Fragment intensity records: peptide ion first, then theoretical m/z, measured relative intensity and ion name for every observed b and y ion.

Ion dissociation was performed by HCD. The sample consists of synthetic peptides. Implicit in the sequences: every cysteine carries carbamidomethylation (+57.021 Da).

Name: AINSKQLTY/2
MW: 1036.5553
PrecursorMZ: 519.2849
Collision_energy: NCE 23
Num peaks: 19
182.0812 68 y1
185.1284 36 b2
283.1288 28 y2
299.1714 7 b3
321.6821 1 b6^2
378.2242 2 b7^2
386.2034 3 b4
396.2129 2 y3
427.2243 10 y7^2
428.7480 17 b8^2
483.7664 5 y8^2
514.2984 3 b5
524.2715 3 y4
642.3569 7 b6
652.3665 7 y5
739.3985 18 y6
755.4410 28 b7
853.4414 100 y7
966.5255 1 y8

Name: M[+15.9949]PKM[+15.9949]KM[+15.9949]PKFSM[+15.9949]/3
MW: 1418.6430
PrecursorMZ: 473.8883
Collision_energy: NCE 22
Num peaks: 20
166.0532 22 y1
245.0954 5 b2
253.0853 7 y2
313.1544 5 y5^2
324.6640 7 b5^2
373.1904 2 b3
386.6721 20 y6^2
398.1817 42 b6^2
400.1537 4 y3
450.7195 4 y7^2
510.7556 4 b8^2
524.2372 12 y8^2
528.2487 2 y4
584.2898 11 b9^2
588.2847 18 y9^2
625.3014 100 y5
627.8058 41 b10^2
636.8111 46 y10^2
648.3207 53 b5
772.3368 6 y6

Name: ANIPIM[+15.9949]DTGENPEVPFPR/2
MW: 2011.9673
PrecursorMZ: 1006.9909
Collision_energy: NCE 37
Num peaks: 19
175.1190 6 y1
186.0873 69 b2
272.1717 20 y2
299.1714 6 b3
396.2242 3 b4
419.2401 5 y3
516.2929 100 y4
615.3613 37 y5
744.4039 4 y6
841.4567 54 y7
857.9089 1 y15^2
955.4996 25 y8
1084.5422 8 y9
1141.5636 26 y10
1242.6113 25 y11
1357.6383 17 y12
1504.6737 4 y13
1617.7577 1 y14
1714.8105 2 y15

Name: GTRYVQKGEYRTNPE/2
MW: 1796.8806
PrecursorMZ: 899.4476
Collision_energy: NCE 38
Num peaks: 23
159.0764 8 b2
245.1132 100 y2
315.1775 32 b3
359.1561 9 y3
478.2408 10 b4
510.2671 4 b9^2
577.3093 11 b5
669.8493 22 b11^2
705.3679 21 b6
720.3731 5 b12^2
742.3624 5 y12^2
777.3946 21 b13^2
779.3682 55 y6
825.9210 10 b14^2
833.4628 15 b7
908.4108 4 y7
965.4323 42 y8
1019.5269 30 b9
1093.5272 28 y9
1182.5902 5 b10
1221.5858 32 y10
1320.6543 20 y11
1483.7175 16 y12

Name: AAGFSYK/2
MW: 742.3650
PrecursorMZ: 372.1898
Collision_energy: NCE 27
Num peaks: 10
143.0815 34 b2
147.1128 12 y1
200.1030 3 b3
272.6419 1 y4^2
310.1761 19 y2
336.6712 2 y6^2
397.2082 22 y3
544.2766 10 y4
601.2980 100 y5
672.3351 42 y6

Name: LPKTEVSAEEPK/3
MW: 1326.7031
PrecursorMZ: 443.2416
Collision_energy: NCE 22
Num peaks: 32
147.1128 1 y1
187.1077 1 y3^2
211.1441 1 b2
244.1656 14 y2
251.6290 1 y4^2
285.1683 2 b5^2
287.1476 3 y5^2
330.6636 12 y6^2
334.7025 11 b6^2
339.2391 1 b3
373.2082 2 y3
378.2185 4 b7^2
380.1978 2 y7^2
413.7371 2 b8^2
440.2867 1 b4
478.2584 1 b9^2
502.2508 13 y4
542.7797 2 b10^2
559.2904 9 y10^2
569.3293 10 b5
573.2878 17 y5
591.3060 1 b11^2
607.8168 100 y11^2
660.3199 33 y6
668.3978 9 b6
755.4298 2 b7
759.3883 2 y7
826.4669 1 b8
888.4309 1 y8
955.5095 1 b9
989.4786 4 y9
1117.5735 1 y10

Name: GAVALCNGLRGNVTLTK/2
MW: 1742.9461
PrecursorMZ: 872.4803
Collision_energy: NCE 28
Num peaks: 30
147.1128 33 y1
228.1343 40 b3
248.1605 100 y2
299.1714 52 b4
361.2445 48 y3
412.2554 26 b5
462.2922 53 y4
561.3607 6 y5
572.2861 8 b6
592.3036 29 b12^2
641.8379 26 b13^2
666.8563 8 y12^2
692.3617 34 b14^2
723.3983 22 y13^2
732.4250 15 y7
758.9169 36 y14^2
799.4276 21 b16^2
808.4510 19 y15^2
888.5261 8 y8
1012.5356 24 b10
1058.6317 19 y10
1172.6746 24 y11
1183.6001 18 b12
1282.6685 42 b13
1332.7052 48 y12
1383.7162 42 b14
1445.7893 25 y13
1496.8002 52 b15
1516.8264 10 y14
1597.8479 22 b16

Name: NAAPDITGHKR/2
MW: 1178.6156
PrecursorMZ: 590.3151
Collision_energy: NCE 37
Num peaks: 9
175.1190 100 y1
186.0873 66 b2
257.1244 31 b3
462.2565 18 y8^2
503.2592 13 b10^2
598.3420 18 y5
711.4260 30 y6
826.4530 12 y7
923.5057 30 y8

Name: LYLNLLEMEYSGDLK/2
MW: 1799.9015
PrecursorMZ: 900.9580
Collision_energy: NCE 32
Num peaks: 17
147.1128 11 y1
260.1969 30 y2
277.1547 100 b2
375.2238 4 y3
390.2387 15 b3
432.2453 22 y4
504.2816 26 b4
519.2773 38 y5
617.3657 20 b5
682.3406 44 y6
811.3832 22 y7
942.4237 38 y8
1071.4663 64 y9
1184.5504 65 y10
1297.6344 19 y11
1411.6774 25 y12
1524.7615 9 y13

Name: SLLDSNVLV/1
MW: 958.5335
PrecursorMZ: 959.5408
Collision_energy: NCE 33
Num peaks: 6
201.1234 100 b2
314.2074 26 b3
429.2344 56 b4
516.2664 17 b5
630.3093 31 b6
729.3777 83 b7

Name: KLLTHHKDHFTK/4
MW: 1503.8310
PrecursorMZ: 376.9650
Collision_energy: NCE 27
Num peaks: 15
147.1128 22 y1
248.1605 29 y2
266.6476 29 y4^2
304.8277 42 y7^3
384.1966 22 y9^3
395.2289 29 y3
421.8913 76 y10^3
453.5825 29 b11^3
456.7379 77 y7^2
459.5860 50 y11^3
525.2674 24 y8^2
532.2878 23 y4
575.7913 100 y9^2
632.3333 62 y10^2
647.3148 21 y5

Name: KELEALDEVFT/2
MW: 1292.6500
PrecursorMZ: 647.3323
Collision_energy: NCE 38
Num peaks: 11
120.0655 49 y1
258.1448 16 b2
267.1339 100 y2
342.7000 2 b6^2
371.2289 17 b3
500.2715 21 b4
571.3086 31 b5
684.3926 35 b6
799.4196 55 b7
928.4622 69 b8
1027.5306 26 b9

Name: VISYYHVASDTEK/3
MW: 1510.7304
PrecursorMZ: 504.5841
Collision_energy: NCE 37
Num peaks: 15
147.1128 40 y1
213.1598 17 b2
276.1554 13 y2
377.2031 30 y3
443.7169 37 y8^2
492.2300 6 y4
525.2485 17 y9^2
579.2620 17 y5
606.7802 3 y10^2
650.2962 100 y11^2
650.2991 100 y6
749.3676 54 y7
763.3774 3 b6
886.4265 39 y8
1049.4899 13 y9